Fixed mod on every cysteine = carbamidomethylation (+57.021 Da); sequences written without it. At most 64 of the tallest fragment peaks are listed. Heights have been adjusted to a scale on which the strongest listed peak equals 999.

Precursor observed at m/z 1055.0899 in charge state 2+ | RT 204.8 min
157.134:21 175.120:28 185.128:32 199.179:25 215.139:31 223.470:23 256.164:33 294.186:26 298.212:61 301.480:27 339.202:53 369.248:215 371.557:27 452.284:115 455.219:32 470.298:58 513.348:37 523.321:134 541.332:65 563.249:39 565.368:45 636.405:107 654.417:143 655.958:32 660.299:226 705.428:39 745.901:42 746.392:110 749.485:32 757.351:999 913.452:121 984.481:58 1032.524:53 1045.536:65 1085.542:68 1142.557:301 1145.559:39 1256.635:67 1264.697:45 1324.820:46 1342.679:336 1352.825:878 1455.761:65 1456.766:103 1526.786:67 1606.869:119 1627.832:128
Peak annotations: y6 563.249, y7 660.299, y8 757.351, y9 913.452, y10 984.481, y11 1085.542, y12 1142.557, y14 1342.679, y15 1455.761, y16 1526.786, y17 1627.832, b2 185.128, b3 298.212, b4 369.248, b7 654.417, b14 1352.825, b6-H2O 565.368, b7-H2O 636.405, b8-H2O 749.485, a2 157.134, a14 1324.820, internal-LT 215.139, internal-ALA 256.164, y15+i 1456.766
Suggested sequence: IALALTAISLGTARPPPSMSAA, confident
Error: -0.5 ppm | Matched intensity: 77% | Backbone bonds with an ion: 14 of 21 | Protein: Serine/arginine repetitive matrix protein 2 (SRRM2, Q9UQ35) | Protein positions: 2181-2202 | Species: Homo sapiens | Observed mass: 2108.165 Da

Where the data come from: Sample from Homo sapiens. Recorded for this sample: strain: K562; treatment: none (nuclear proteome); extract: nuclear extract, FASP digest; method: label-free, UPS2 spike-in. The fragments were produced by HCD.